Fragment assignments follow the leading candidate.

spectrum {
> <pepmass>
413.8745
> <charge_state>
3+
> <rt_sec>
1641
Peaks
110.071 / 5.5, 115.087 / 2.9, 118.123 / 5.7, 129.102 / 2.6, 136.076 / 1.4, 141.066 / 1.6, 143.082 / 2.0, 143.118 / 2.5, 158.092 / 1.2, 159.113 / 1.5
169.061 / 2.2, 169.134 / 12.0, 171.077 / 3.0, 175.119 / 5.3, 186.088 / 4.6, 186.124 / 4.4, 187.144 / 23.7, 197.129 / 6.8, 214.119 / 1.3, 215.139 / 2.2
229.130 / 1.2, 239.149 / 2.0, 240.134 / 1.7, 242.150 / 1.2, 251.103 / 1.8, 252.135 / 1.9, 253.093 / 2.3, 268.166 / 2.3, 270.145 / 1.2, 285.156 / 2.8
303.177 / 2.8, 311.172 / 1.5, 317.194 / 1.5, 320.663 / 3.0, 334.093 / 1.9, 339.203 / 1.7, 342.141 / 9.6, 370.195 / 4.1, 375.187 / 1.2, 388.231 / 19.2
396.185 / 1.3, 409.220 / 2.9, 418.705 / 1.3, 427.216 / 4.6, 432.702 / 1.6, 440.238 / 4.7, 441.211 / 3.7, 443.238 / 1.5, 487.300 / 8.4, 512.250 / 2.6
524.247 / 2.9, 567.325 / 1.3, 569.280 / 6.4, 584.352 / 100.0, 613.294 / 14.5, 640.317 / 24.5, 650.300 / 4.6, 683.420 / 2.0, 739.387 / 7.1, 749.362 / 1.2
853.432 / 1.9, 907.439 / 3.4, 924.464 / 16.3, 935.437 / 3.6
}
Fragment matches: y(1) +R 175.119 | y(2) +Q 303.177 | y(3) +H 440.238 | y(4) +E 569.280 | y(5) +A 640.317 | y(5)++ 320.663 | y(6) +V 739.387 | y(6)++ 370.195 | y(7) +N 853.432 | y(7)++ 427.216 | y(8) +A 924.464 | y(1)-NH3 158.092 | y(7)-NH3++ 418.705 | y(8)-NH3 907.439 | b(10)-H2O++ 524.247 | internal-VAN 285.156 | immonium H 110.071
Peptide call: ESVANVAEHQR
Certainty: very high
Calculated monoisotopic mass: 1238.6004 Da; Share of listed intensity explained: 26%; From protein: Epidermal growth factor receptor kinase substrate 8 (EPS8, Q12929); Protein positions: 458-468; Organism: Homo sapiens
Probable co-eluting peptide: AAVPVAAAR, 2+, precursor 413.25. Ions: b(2) 143.082 | b(3) 242.150 | y(3) 317.194 | b(4) 339.203 | y(4) 388.231 | y(5) 487.300 | y(6) 584.352 | y(7) 683.420

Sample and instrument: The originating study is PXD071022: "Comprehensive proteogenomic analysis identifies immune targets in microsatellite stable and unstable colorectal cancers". The sample under study is from Homo sapiens. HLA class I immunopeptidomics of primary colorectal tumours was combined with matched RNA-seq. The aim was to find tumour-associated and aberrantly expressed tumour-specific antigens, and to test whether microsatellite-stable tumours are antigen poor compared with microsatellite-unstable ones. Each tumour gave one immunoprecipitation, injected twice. Keep in mind that nobody digested this sample with a protease before measuring it. Instrument used: Orbitrap Ascend.